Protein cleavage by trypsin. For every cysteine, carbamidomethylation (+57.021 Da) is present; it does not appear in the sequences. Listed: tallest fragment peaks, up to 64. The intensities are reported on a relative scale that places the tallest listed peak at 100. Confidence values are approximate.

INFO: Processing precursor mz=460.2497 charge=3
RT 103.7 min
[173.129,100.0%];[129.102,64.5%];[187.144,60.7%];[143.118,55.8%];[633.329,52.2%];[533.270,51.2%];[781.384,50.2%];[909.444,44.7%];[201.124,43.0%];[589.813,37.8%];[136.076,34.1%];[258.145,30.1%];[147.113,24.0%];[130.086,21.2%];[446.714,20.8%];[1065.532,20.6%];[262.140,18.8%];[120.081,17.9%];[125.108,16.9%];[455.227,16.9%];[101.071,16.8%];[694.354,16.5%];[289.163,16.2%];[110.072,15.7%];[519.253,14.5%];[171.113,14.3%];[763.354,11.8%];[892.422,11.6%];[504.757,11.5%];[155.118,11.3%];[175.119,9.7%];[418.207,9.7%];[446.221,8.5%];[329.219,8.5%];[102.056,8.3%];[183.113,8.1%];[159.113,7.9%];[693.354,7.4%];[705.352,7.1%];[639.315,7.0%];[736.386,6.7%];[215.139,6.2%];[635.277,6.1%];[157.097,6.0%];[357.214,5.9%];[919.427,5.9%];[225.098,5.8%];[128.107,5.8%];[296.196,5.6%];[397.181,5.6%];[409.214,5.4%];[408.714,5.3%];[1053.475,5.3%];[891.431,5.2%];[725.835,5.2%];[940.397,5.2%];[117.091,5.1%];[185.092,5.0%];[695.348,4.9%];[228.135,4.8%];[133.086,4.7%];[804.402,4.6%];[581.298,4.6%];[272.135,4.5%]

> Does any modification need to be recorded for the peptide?
No reportable modification.

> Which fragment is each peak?
147.113 = y1, 262.140 = y2, 694.354 = y5, 781.384 = y6, 909.444 = y7, 455.227 = y7^2, 504.757 = y8^2, 1065.532 = y9, 533.270 = y9^2, 589.813 = y10^2, 633.329 = y11^2, 201.124 = b2, 129.102 = y1-18, 130.086 = y1-17, 891.431 = y7-18, 892.422 = y7-17, 446.221 = y7-18^2, 446.714 = y7-17^2, 581.298 = y10-17^2, 183.113 = b2-18, 296.196 = b3-18, 173.129 = a2, 143.118 = int(LG-28), 157.097 = int(GV), 171.113 = int(LG), 228.135 = int(VQ), 258.145 = int(SLG), 357.214 = int(SLGV), 101.071 = imm(Q), 102.056 = imm(E), 120.081 = imm(F)

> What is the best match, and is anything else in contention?
1. LSLGVQSFREDK	very strong, 99%

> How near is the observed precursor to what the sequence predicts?
Against the calculated m/z of 460.2490, the error is +1.5 ppm.

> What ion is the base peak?
The signal at m/z 173.129 corresponds to a2, namely the first 2 residues (LS), charge 1+, minus CO.